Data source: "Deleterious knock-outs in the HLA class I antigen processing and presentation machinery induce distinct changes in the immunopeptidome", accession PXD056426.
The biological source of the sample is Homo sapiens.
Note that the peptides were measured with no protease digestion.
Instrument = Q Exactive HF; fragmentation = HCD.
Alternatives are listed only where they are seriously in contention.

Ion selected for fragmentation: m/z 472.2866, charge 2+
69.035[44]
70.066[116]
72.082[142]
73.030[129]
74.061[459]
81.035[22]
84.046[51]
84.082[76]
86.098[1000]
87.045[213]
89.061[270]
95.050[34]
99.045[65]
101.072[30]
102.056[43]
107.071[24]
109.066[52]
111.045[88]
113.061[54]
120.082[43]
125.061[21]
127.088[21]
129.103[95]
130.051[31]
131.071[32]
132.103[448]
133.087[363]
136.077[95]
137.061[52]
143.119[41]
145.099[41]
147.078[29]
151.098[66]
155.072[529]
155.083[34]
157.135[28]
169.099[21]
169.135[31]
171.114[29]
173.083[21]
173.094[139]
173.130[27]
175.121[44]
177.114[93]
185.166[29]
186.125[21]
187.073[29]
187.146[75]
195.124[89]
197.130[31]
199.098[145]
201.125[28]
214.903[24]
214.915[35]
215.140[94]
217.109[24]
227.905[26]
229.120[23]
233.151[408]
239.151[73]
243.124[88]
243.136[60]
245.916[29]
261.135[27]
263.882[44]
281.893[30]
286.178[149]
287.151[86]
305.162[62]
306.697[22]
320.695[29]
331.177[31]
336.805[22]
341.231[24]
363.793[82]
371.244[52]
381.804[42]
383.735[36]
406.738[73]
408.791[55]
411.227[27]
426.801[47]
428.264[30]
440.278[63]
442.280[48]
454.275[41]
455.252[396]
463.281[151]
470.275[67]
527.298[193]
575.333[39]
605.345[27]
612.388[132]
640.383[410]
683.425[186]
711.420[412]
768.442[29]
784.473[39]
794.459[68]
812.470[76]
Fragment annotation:
mz,ion
74.061,immonium T
84.046,immonium E-H2O
86.098,immonium L/I
102.056,immonium E
132.103,y1
215.140,y2-H2O
233.151,y2
286.178,y3-H2O
320.695,b6^2
341.231,b3
406.738,b8^2
442.280,a4
463.281,precursor-H2O^2
470.275,b4
527.298,b5
612.388,a6
640.383,b6
683.425,a7
711.420,b7
784.473,a8
794.459,b8-H2O
812.470,b8
Likeliest peptide: RAIEGLATL (0.99)
PTMs: none
Elemental formula: C41H74N12O13
Theoretical neutral mass: 942.5498 Da
Intensity explained: 46%
Cleavages seen: 6 of 8
Observed mass: 942.559 Da
Stretches of unproven order: R1-I3